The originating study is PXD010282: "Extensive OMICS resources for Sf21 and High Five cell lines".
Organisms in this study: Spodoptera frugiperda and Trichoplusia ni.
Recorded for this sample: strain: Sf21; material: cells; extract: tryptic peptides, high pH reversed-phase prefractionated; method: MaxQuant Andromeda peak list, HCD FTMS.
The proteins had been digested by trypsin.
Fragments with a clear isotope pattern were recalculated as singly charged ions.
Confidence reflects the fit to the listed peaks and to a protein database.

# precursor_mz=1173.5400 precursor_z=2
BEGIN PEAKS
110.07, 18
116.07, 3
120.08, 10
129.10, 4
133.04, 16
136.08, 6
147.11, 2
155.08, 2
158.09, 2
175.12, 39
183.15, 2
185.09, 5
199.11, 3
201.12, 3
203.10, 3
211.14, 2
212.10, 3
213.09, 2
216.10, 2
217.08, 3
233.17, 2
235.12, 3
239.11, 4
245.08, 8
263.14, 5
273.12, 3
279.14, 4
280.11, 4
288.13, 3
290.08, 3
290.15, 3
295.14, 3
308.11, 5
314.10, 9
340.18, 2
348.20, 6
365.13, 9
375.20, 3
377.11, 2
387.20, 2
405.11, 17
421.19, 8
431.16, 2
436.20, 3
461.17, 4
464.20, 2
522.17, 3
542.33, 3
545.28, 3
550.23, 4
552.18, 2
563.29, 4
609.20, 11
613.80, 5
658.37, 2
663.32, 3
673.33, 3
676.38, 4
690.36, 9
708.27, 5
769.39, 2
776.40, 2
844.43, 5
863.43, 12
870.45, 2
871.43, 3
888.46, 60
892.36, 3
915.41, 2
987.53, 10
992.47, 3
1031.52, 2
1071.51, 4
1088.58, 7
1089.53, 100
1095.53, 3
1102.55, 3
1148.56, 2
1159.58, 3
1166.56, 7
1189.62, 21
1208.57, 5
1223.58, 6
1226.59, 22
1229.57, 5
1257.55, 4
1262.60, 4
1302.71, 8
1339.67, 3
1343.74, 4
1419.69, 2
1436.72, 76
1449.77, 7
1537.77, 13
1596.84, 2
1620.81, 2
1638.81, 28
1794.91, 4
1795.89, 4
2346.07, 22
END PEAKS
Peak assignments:
110.07: Imm-H
120.08: Imm-F
133.04: Imm-C(cam)
158.09: y(1)-17
175.12: y(1)
183.15: internal PL-28
185.09: internal TT-18
199.11: internal TP
201.12: internal VT
203.10: internal TT
211.14: internal PL
217.08: a(2)
235.12: internal HP
245.08: b(2)
273.12: y(2)-17
280.11: internal C[+57.0215]F-28
290.08: internal EC[+57.0215]
290.15: y(2)
308.11: internal C[+57.0215]F
348.20: internal PLH
365.13: internal C[+57.0215]FG
377.11: a(3)
405.11: b(3)
421.19: y(3)
464.20: internal C[+57.0215]FGV
550.23: y(4)
552.18: b(4)
609.20: b(5)
613.80: y(10)(2+)
663.32: y(5)
708.27: b(6)
769.39: y(13)(2+)
776.40: y(6)
863.43: y(7)
992.47: y(8)
1071.51: y(9)-18
1089.53: y(9)
1208.57: y(10)-18
1226.59: y(10)
1229.57: a(11)
1257.55: b(11)
1339.67: y(11)
1419.69: y(12)-17
1436.72: y(12)
1537.77: y(13)
1620.81: y(14)-18
1638.81: y(14)
1794.91: y(16)
2346.07: parent
ID: DEC[+57.0215]FGVTTPLHPESLLEMDR
ID confidence: 99%
Modifications: carbamidomethylation on C3; Molecular formula: C100H156N26O35S2; Calculated mass: 2345.0668 Da; Explained intensity: 66%; Bond coverage: 18 of 19; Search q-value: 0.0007; Species: Spodoptera frugiperda; Neutral mass: 2345.065 Da